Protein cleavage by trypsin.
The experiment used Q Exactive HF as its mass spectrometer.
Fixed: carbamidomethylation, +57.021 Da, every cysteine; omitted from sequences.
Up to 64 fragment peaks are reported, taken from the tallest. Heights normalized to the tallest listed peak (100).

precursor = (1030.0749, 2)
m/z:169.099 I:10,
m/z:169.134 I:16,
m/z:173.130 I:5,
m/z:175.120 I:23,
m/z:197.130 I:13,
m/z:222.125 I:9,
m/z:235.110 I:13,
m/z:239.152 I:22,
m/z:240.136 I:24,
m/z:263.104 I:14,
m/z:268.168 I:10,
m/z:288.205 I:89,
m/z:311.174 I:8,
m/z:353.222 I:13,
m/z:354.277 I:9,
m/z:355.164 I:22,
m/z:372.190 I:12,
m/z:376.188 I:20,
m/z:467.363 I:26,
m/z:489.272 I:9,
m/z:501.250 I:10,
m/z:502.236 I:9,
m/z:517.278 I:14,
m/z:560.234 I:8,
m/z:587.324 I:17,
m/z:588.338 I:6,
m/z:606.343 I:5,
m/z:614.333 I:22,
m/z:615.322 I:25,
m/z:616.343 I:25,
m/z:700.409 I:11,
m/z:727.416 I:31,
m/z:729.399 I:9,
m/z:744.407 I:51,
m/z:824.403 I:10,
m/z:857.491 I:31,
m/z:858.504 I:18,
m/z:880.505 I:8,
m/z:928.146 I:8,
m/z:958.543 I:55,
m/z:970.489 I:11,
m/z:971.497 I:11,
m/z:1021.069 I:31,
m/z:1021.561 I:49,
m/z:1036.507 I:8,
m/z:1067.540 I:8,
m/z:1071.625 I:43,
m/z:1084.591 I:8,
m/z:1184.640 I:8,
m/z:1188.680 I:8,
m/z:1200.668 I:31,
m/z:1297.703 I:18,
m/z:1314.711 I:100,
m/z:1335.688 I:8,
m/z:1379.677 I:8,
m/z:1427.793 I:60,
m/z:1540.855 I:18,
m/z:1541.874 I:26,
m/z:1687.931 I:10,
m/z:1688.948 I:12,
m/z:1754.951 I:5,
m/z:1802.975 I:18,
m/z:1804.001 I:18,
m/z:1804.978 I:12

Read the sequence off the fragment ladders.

The precursor is at m/z 1030.0749, its charge is 2+, and its neutral mass is 2058.135 Da.

The y-ion series, read from the C-terminus, with a start of 19.018 (water plus a proton):
y1 175.120: +156.102 = R
y2 288.205: +113.085 = L/I
y4 517.278: +229.073 = a gap that could be D + N
y5 616.343: +99.065 = V
y6 744.407: +128.064 = Q
y7 857.491: +113.084 = L/I
y8 958.543: +101.052 = T
y9 1071.625: +113.082 = L/I
y10 1200.668: +129.043 = E
y11 1314.711: +114.043 = N
y12 1427.793: +113.082 = L/I
y14 1687.931: +260.138 = a gap that could be F + L/I, or L/I + M(+15.99)
y15 1802.975: +115.044 = D
The last y ion falls 256.17 short of MH+, which corresponds to a gap that could be K + Q

Result: [256.17]D[260.138]LNELTLQV[229.073]LR, incomplete where a mass is shown. L is written for L/I.

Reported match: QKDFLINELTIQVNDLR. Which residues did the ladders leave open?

256.17 Da is QK, whose residues add up to 256.154.
260.138 Da is FL, whose residues add up to 260.152.
229.073 Da is ND, whose residues add up to 229.070.
Total: 2058.111 Da calculated, 2058.135 Da from the precursor.

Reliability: high, 99%
Assigned peaks:
m/z 175.120: y1
m/z 288.205: y2
m/z 517.278: y4
m/z 616.343: y5
m/z 744.407: y6
m/z 857.491: y7
m/z 958.543: y8
m/z 1071.625: y9
m/z 1200.668: y10
m/z 1314.711: y11
m/z 1427.793: y12
m/z 1687.931: y14
m/z 1802.975: y15
m/z 372.190: b3
m/z 239.152: b2-H2O
m/z 240.136: b2-NH3
m/z 355.164: b3-NH3
m/z 501.250: b4-H2O
m/z 502.236: b4-NH3
m/z 614.333: b5-H2O
m/z 615.322: b5-NH3
m/z 727.416: b6-H2O
m/z 971.497: b8-NH3
m/z 1184.640: b10-H2O
m/z 1021.069: precursor-H2O 2+
m/z 1021.561: precursor-NH3 2+
m/z 235.110: DF-CO internal
m/z 263.104: DF internal
m/z 376.188: DFL internal
m/z 489.272: DFLI internal
m/z 1688.948: y14 isotope